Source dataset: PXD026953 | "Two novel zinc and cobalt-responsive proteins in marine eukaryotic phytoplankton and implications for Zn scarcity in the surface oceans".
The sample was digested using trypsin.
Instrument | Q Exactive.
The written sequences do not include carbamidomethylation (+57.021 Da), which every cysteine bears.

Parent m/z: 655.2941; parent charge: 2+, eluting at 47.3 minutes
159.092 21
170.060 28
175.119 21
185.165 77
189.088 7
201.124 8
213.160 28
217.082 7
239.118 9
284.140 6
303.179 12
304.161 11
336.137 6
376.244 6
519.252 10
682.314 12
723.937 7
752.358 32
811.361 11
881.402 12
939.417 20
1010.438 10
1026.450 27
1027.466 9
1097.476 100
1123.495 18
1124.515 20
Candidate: WPSQEYSEQR (99%)
Modifications: none
Mass error: +0.1 ppm
Protein match: Uncharacterized protein (THAPSDRAFT_2311, B8BU02)
Position in protein: 23-32
Peaks accounted for: 159.092 W immonium | 175.119 y1 | 284.140 b2 | 303.179 y2 | 519.252 y4 | 682.314 y5 | 811.361 y6 | 939.417 y7 | 1026.450 y8 | 1123.495 y9
Likely co-fragmented peptide: IVSEEGYVEER (2+), giving 213.160 b2 | 304.161 y2 | 752.358 y6 | 881.402 y7 | 1010.438 y8 | 1097.476 y9